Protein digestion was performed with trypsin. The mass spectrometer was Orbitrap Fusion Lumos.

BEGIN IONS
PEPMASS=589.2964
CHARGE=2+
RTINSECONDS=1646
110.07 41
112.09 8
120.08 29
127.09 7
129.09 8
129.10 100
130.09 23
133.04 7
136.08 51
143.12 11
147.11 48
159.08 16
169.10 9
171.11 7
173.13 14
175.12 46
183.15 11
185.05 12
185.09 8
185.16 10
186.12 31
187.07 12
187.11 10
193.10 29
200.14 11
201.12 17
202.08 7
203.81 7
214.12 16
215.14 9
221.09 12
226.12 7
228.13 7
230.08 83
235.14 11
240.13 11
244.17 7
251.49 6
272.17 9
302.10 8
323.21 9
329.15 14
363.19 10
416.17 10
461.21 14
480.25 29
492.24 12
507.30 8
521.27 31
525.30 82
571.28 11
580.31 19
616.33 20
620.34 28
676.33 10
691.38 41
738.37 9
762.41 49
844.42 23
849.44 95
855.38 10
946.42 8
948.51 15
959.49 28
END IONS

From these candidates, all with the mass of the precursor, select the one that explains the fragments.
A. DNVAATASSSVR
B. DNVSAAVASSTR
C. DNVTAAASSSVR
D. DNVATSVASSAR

Option B, DNVSAAVASSTR. Matches among the b and y ions: 5 for A, 9 for B, 5 for C and 5 for D.

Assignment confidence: 99%
Peaks accounted for: 112.09 imm R-NH3, 175.12 y(1)+, 202.08 a(2)+, 230.08 b(2)+, 329.15 b(3)+, 521.27 y(5)+, 620.34 y(6)+, 691.38 y(7)+, 762.41 y(8)+, 849.44 y(9)+, 948.51 y(10)+